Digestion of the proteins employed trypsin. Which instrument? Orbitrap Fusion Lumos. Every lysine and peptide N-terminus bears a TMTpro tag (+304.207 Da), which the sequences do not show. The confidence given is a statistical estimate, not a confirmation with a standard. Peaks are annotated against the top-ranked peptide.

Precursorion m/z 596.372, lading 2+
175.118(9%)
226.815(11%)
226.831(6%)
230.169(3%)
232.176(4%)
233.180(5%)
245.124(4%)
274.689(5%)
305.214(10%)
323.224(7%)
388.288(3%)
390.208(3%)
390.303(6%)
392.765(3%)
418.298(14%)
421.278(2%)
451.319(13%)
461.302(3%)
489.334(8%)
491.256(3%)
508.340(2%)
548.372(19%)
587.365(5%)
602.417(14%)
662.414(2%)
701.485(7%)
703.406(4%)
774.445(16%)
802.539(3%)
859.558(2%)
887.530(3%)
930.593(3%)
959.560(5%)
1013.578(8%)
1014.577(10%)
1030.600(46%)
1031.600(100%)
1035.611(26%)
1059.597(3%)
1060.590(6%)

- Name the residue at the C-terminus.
  It is arginine (R).

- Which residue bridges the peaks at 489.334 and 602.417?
  The two peaks differ by 113.083; this matches leucine or isoleucine (L/I), residue mass 113.084.

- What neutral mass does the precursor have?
  Neutral mass = 2 × (m/z − 1.00728) = 1190.729 Da.

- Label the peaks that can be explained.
  y1 at 175.12, y4 at 390.21, y5 at 491.26, y7 at 703.41, y8 at 774.45, b1 at 418.30, b2 at 489.33, b3 at 602.42, b4 at 701.49, b5 at 802.54, b6 at 859.56, b7 at 930.59, y2-NH3 at 245.12, a1 at 390.30, p-H2O^2+ at 587.37, tag ion at 305.21

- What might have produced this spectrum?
  IALVTGASR, 0.99